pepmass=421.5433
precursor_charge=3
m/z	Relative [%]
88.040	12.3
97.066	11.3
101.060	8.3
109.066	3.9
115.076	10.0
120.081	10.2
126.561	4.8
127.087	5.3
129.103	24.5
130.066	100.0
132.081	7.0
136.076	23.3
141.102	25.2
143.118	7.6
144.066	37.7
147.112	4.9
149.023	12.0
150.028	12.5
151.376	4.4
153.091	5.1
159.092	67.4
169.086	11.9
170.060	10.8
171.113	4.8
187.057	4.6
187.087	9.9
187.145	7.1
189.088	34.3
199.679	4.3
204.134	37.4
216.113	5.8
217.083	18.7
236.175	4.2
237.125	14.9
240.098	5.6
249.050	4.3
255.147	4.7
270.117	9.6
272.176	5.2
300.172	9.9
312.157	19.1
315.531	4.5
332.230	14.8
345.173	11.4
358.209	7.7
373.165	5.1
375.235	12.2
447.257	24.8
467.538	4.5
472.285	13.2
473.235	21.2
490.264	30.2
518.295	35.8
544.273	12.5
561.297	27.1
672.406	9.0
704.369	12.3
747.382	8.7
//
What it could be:
- DTLWWADK(carb)GK (good)
PTMs: carbamylation on K8; Molecular formula: C58H83N15O17; Theoretical neutral mass: 1261.6091 Da; Precursor neutral mass: 1261.608 Da; Order not fixed by the main ion series: D1-T2, L3-W4
Identified fragments: 88.040 = a1 | 129.103 = y1-H2O | 147.112 = y1 | 159.092 = immonium W | 189.088 = a2 | 204.134 = y2 | 217.083 = b2 | 237.125 = y4-NH3++ | 312.157 = b3-H2O | 358.209 = y3-NH3 | 375.235 = y3 | 473.235 = y4-NH3 | 490.264 = y4 | 544.273 = y5-NH3 | 561.297 = y5 | 747.382 = y6

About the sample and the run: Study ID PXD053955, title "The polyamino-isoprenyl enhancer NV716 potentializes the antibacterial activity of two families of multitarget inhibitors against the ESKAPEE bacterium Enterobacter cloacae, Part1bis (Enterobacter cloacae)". The biological material was derived from Enterobacter cloacae. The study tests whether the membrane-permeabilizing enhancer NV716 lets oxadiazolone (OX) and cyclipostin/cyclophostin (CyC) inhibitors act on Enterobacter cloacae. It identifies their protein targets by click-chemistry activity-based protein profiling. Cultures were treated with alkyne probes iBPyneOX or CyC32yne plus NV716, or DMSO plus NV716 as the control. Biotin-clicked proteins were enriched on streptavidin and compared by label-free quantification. Experimental condition: strain: ATCC 23355; material: cell lysate; extract: streptavidin enrichment of click-labelled proteins. Proteins were subjected to digestion with trypsin. Instrument = Q Exactive Plus. Fragments with a clear isotope pattern were recalculated as singly charged ions.